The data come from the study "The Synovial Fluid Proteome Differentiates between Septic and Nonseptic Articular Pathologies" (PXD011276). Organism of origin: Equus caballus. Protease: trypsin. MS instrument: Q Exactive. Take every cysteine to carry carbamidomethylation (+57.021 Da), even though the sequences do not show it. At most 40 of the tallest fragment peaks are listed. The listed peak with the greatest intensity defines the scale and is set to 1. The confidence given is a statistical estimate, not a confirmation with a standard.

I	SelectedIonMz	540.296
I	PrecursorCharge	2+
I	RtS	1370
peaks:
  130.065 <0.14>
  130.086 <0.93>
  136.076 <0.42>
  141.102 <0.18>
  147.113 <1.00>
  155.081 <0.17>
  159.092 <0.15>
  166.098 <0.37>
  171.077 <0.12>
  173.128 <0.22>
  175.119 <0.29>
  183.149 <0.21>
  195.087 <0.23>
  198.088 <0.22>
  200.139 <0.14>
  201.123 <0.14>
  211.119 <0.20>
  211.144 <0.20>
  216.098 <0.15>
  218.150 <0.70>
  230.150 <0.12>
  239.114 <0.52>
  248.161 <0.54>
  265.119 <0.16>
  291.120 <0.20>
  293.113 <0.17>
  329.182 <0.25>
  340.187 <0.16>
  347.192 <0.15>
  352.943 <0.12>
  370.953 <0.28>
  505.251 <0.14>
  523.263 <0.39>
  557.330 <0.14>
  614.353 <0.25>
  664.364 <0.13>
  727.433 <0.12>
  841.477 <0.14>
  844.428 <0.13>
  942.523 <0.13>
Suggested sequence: HTNLGPLEAK
Certainty: 99%
Chemical formula: C47H78N14O15; Matched intensity: 63%; Cleavages seen: 8 of 9; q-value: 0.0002; Protein match: Complement C8 alpha chain (C8A, A0A5F5PQS3); Position in protein: 475-484; Measured neutral mass: 1078.577 Da; Residues whose order the peaks leave open: P6-L7
Peaks accounted for: 130.09 (y1-NH3) | 147.11 (y1) | 155.08 (int(GP)) | 183.15 (int(PL-CO)) | 198.09 (int(TN-H2O)) | 200.14 (y2-H2O) | 201.12 (y2-NH3) | 211.12 (a2) | 211.14 (int(PL)) | 216.10 (int(TN)) | 218.15 (y2) | 239.11 (b2) | 329.18 (y3-H2O) | 340.19 (int(PLE)) | 347.19 (y3) | 505.25 (b5-H2O) | 523.26 (b5) | 557.33 (y5) | 614.35 (y6) | 727.43 (y7) | 841.48 (y8) | 844.43 (b8-H2O) | 942.52 (y9)